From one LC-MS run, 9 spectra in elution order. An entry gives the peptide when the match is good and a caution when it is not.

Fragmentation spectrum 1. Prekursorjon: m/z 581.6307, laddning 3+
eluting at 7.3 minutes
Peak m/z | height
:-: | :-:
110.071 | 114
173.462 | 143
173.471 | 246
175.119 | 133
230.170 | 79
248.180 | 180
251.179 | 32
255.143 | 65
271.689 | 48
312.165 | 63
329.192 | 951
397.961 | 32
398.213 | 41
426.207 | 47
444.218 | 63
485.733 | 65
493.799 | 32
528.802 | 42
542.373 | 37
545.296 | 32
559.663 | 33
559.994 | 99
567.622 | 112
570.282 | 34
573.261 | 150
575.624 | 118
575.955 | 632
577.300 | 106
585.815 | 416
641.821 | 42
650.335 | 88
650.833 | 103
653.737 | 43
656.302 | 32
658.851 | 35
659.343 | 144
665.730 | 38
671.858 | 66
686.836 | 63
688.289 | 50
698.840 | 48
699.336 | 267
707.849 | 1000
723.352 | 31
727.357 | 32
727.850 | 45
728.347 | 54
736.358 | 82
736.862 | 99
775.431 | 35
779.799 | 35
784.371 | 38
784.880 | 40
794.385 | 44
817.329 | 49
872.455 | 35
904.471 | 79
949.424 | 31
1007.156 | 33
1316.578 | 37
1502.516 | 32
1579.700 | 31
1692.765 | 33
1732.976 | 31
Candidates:
- [TMT6plex]-RRPGMVEDEN[Deamidated]GPR, 0.99
Precursor error: -1.7 ppm
Bonds covered: 8 of 12
Observed mass: 1741.870 Da
Interpreted peaks: 707.849 b10++; 329.192 y3; 575.955 p-NH3+++; 585.815 b8++; 699.336 b10-NH3++; 573.261 y5; 175.119 y1; 575.624 p-H2O+++; 577.300 b8-NH3++; 650.833 b9++ 13C; 736.862 b11++ 13C; 650.335 b9++; 736.358 b11++; 230.170 intact tag; 255.143 y2-NH3; 444.218 y4; 312.165 y3-NH3; 728.347 b11-NH3++ 13C; 688.289 y6; 817.329 y7; 698.840 b10-H2O++; 271.689 b2++; 426.207 y4-H2O; 727.850 b11-NH3++; 641.821 b9-NH3++; 784.880 b12++; 542.373 b2; 727.357 b11-H2O++

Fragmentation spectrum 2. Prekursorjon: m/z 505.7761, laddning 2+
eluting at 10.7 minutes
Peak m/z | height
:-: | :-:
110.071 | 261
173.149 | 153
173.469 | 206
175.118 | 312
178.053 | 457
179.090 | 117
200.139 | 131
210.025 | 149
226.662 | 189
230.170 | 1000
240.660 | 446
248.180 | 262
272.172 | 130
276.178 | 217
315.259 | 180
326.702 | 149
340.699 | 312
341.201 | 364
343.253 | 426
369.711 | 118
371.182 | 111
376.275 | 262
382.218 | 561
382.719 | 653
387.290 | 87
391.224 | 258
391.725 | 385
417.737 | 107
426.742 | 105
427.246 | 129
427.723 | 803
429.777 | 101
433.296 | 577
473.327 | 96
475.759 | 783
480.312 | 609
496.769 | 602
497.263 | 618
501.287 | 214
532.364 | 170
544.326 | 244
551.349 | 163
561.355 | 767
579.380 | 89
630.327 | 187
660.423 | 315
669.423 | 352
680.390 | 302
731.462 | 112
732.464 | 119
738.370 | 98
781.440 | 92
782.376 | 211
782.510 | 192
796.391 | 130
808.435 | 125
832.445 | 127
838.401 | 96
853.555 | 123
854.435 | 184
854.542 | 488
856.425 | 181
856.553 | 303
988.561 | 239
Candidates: unidentified
Observed mass: 1009.538 Da

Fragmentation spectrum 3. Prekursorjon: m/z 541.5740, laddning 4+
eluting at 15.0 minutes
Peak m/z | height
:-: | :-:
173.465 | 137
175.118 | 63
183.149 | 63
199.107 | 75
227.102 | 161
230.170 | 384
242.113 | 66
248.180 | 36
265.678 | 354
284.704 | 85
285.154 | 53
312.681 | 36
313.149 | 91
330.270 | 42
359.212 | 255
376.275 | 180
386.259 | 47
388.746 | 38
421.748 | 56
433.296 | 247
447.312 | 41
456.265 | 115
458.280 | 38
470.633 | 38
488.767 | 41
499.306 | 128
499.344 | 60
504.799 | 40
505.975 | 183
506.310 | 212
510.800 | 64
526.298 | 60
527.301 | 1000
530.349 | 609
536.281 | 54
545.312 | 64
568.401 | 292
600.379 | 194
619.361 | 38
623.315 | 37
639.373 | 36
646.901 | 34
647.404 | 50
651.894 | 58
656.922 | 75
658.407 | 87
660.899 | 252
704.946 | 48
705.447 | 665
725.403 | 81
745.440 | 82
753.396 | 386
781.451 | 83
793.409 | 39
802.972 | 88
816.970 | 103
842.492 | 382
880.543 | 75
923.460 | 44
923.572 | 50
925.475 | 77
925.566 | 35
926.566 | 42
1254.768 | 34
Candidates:
- [TMT6plex]-EPAPEPLK[TMT6plex]PSGAPGK[TMT6plex] with an M+1 precursor, 0.99
Bonds covered: 13 of 14
Observed mass: 2162.267 Da (M+1 peak)
Interpreted peaks: 527.301 b3; 705.447 y10++; 530.349 y3; 753.396 b5; 230.170 intact tag; 842.492 y7; 265.678 y3++; 568.401 internal PLK[TMT6plex]; 359.212 b1; 660.899 b8++; 433.296 y2; 600.379 y8++; 376.275 y1; 227.102 internal PE; 499.306 a3; 456.265 b2; 816.970 b12++; 313.149 internal PSGA; 658.407 y5; 781.451 b11++; 745.440 y6; 725.403 a5; 656.922 y9++; 199.107 internal PE-CO; 242.113 internal PSG; 651.894 b8-H2O++; 421.748 y7++; 470.633 y10+++

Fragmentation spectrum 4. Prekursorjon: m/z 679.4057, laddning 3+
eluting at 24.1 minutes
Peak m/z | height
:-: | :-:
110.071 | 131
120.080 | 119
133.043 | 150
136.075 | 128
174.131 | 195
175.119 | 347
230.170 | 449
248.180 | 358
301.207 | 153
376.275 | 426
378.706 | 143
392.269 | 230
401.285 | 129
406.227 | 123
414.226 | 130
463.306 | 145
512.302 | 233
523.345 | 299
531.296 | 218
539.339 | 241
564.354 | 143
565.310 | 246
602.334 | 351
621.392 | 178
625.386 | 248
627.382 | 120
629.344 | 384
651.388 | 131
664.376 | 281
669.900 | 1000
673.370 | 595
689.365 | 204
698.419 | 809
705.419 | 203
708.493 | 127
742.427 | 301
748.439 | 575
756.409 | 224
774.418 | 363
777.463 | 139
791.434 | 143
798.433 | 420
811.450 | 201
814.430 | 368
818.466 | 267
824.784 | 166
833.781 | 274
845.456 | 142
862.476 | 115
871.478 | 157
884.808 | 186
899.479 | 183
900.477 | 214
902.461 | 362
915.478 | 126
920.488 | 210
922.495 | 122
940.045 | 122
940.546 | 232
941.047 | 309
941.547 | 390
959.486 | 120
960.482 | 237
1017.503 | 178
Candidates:
- [TMT6plex]-LLLRPQSVSN[Deamidated]APEIIR, 0.45
Observed mass: 2035.195 Da
Interpreted peaks: 669.900 b10++; 698.419 y6; 230.170 intact tag; 175.119 y1; 818.466 b13++; 900.477 y8; 705.419 b11++; 401.285 y3; 708.493 b4-NH3; 627.382 y5

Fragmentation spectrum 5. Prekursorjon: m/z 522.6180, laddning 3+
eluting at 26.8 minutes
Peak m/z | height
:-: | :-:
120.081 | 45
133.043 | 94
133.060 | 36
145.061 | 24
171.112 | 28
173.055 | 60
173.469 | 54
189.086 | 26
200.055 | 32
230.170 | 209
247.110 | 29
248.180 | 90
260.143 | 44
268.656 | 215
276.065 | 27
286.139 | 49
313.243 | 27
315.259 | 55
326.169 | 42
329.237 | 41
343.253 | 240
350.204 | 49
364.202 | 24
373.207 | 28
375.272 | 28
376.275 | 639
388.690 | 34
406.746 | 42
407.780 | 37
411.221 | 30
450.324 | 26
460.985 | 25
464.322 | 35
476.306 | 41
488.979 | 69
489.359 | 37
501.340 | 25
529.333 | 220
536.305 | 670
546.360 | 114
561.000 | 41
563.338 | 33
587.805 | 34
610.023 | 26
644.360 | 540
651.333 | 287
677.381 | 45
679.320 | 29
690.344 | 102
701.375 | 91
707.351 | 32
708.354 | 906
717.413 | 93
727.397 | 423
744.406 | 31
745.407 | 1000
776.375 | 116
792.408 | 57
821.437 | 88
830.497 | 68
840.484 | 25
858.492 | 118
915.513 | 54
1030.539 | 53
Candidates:
- [TMT6plex]-LWN[Deamidated]TLGDC[Carbamidomethyl]K[TMT6plex], 0.99
Precursor error: -0.2 ppm
Bonds covered: 8 of 8
Observed mass: 1564.832 Da
Interpreted peaks: 745.407 b4; 708.354 y4; 536.305 y2; 376.275 y1; 644.360 b3; 727.397 b4-H2O; 651.333 y3; 343.253 b1; 529.333 b2; 268.656 y2++; 230.170 intact tag; 858.492 b5; 690.344 y4-H2O; 133.043 Imm-C(cam); 717.413 a4; 821.437 y5; 830.497 a5; 173.055 internal GD; 315.259 a1; 915.513 b6; 1030.539 b7; 286.139 internal LGD; 260.143 y2-NH3++; 326.169 y3++; 411.221 y5++; 171.112 internal LG; 276.065 internal DC[Carbamidomethyl]; 840.484 b5-H2O; 501.340 a2; 145.061 internal GD-CO

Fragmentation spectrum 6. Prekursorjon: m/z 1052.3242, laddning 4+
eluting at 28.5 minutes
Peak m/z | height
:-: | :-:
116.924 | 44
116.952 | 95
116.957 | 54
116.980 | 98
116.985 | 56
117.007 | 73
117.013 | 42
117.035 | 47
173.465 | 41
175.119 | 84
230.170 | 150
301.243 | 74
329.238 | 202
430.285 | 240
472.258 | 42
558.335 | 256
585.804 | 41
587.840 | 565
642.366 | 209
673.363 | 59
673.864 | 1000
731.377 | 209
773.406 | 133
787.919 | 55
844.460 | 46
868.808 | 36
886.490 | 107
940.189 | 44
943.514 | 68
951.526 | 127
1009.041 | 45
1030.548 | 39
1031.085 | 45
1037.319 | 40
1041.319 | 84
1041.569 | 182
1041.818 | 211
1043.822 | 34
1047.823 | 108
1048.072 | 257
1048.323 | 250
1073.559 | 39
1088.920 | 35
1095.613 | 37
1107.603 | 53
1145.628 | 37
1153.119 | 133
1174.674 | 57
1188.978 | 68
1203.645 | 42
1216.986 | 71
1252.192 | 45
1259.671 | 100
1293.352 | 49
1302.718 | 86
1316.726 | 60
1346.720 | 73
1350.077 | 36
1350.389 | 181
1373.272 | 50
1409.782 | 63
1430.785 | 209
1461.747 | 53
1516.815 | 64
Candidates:
- [TMT6plex]-VTPDMLGSTGSITITK[TMT6plex]EDTIILN[Deamidated]GDGSK[TMT6plex]DAIAQR, 0.99
Precursor error: -0.8 ppm
Bonds covered: 22 of 33
Observed mass: 4205.268 Da
Interpreted peaks: 673.864 y11++; 587.840 y9++; 1048.072 p-NH3++++; 558.335 y5; 1048.323 p-NH3++++ 13C; 430.285 b2; 642.366 b4; 1430.785 b23++; 731.377 y12++; 329.238 b1; 230.170 intact tag; 773.406 b5; 1153.119 b18++; 951.526 y16++; 1047.823 p-H2O++++; 886.490 b6; 1259.671 y32+++; 1302.718 y20++; 175.119 y1; 301.243 a1; 1346.720 y11; 1216.986 b29+++; 943.514 b7; 1188.978 y30+++; 1516.815 b25++; 1409.782 y22++; 1316.726 b21++; 673.363 y6; 1174.674 y9; 787.919 y13++; 1107.603 y28+++; 1461.747 y12; 1373.272 b22++; 1293.352 y33+++; 844.460 y14++; 1031.085 b16++; 1252.192 y19++; 1009.041 y17++; 940.189 y22+++; 1203.645 b19++; 1073.559 y18++; 1030.548 b8; 1095.613 b17++; 868.808 y20+++

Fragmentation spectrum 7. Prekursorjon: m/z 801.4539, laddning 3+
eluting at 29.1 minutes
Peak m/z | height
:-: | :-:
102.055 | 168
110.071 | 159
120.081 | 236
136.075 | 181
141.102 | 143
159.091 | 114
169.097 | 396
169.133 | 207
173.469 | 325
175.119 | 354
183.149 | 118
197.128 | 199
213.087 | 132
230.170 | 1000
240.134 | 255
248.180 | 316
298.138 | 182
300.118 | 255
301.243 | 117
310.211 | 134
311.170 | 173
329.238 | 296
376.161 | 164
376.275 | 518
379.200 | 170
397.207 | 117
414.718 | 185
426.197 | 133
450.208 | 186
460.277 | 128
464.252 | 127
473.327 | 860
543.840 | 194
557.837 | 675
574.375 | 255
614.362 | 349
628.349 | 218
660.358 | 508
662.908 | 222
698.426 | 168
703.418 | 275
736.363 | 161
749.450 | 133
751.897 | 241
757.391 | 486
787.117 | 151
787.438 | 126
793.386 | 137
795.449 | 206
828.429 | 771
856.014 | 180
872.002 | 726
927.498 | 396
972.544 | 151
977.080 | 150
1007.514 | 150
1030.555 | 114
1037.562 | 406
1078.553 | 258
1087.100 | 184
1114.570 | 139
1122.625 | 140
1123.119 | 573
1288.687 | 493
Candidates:
- [TMT6plex]-VMAEPK[TMT6plex]PIATLTLEGW[Dioxidation]R, 0.90
Precursor error: -1.9 ppm
Bonds covered: 10 of 16
Observed mass: 2401.340 Da
Interpreted peaks: 230.170 intact tag; 872.002 y13++; 557.837 b6++; 660.358 b4; 1288.687 y11; 1037.562 y16++; 175.119 y1; 329.238 b1; 1078.553 y9; 662.908 b8++; 795.449 p-H2O+++; 450.208 y3; 298.138 internal AEP; 856.014 b12++; 102.055 Imm-E; 698.426 b9++; 376.161 y2-NH3; 977.080 b14++; 1007.514 y8; 793.386 y6; 460.277 b2; 301.243 a1; 159.091 Imm-W

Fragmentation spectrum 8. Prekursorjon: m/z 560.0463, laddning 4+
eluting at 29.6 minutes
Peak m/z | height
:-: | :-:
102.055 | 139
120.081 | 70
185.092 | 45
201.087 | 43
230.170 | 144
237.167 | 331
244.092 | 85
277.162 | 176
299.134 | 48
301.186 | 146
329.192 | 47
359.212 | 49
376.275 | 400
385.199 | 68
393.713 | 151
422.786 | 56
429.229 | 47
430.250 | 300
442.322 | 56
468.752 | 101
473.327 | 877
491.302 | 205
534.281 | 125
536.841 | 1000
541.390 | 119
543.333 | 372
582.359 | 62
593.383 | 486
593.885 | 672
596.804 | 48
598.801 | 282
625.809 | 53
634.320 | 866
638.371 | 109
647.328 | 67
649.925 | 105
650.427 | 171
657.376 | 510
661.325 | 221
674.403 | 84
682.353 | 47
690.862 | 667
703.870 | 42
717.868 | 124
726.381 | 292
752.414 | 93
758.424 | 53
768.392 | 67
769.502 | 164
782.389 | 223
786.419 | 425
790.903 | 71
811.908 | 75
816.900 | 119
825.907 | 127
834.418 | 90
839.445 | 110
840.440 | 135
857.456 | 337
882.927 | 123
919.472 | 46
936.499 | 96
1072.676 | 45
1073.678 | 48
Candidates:
- [TMT6plex]-EALNEALAEELESNPK[TMT6plex] + a sodium ion in place of a proton (+21.982 Da) (site open), 0.90
Observed mass: 2236.156 Da
Interpreted peaks: 473.327 y2; 634.320 y9++; 690.862 y10++; 657.376 b4; 786.419 b5; 376.275 y1; 543.333 b3; 857.456 b6; 237.167 y2++; 430.250 b2; 726.381 y11++; 598.801 y8++; 782.389 y12-NH3++; 393.713 y5-NH3++; 230.170 intact tag; 102.055 Imm-E; 717.868 y11-NH3++; 839.445 b6-H2O; 244.092 internal NE; 674.403 y4; 790.903 y12++; 625.809 y9-NH3++; 758.424 a5; 359.212 b1; 299.134 internal SNP; 682.353 y10-NH3++; 329.192 y4-NH3++; 201.087 internal EA

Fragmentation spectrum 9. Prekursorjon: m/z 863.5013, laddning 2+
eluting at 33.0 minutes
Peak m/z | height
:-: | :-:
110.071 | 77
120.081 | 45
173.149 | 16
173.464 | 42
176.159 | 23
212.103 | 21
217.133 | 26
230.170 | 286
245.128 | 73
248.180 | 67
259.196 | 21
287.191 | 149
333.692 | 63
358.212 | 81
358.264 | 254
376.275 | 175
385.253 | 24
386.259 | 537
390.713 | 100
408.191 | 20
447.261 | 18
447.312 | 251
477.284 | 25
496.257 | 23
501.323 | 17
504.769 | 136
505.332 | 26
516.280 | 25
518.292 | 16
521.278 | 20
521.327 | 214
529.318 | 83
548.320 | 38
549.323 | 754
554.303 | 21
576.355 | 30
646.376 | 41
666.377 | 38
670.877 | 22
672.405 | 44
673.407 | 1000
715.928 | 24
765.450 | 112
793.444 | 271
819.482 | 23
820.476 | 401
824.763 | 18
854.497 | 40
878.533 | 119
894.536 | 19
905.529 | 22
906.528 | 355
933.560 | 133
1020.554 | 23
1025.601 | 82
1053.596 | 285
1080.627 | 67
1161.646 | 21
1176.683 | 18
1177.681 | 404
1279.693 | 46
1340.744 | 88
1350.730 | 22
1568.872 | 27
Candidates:
- [TMT6plex]-GVYPFLFPEAK[TMT6plex], 0.99
Precursor error: -1.6 ppm
Bonds covered: 10 of 10
Observed mass: 1724.988 Da
Interpreted peaks: 673.407 y4; 549.323 b3; 386.259 b2; 1177.681 y8; 820.476 y5; 906.528 b6; 230.170 intact tag; 1053.596 b7; 793.444 b5; 358.264 a2; 447.312 y2; 521.327 a3; 376.275 y1; 287.191 b1; 933.560 y6; 878.533 a6; 765.450 a5; 1340.744 y9; 1025.601 a7; 358.212 internal PFL; 245.128 internal PF; 1080.627 y7; 1279.693 b9; 120.081 Imm-F; 646.376 b4; 854.497 p-H2O++; 576.355 y3; 217.133 internal PF-CO; 670.877 y9++; 1350.730 b10; 259.196 a1; 521.278 internal YPFL; 408.191 internal YPF

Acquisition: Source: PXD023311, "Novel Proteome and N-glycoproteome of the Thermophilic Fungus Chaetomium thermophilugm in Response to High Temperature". The sample is from Thermochaetoides thermophila. Protease used: trypsin. The spectra come from Q Exactive Plus, and fragmentation was by HCD.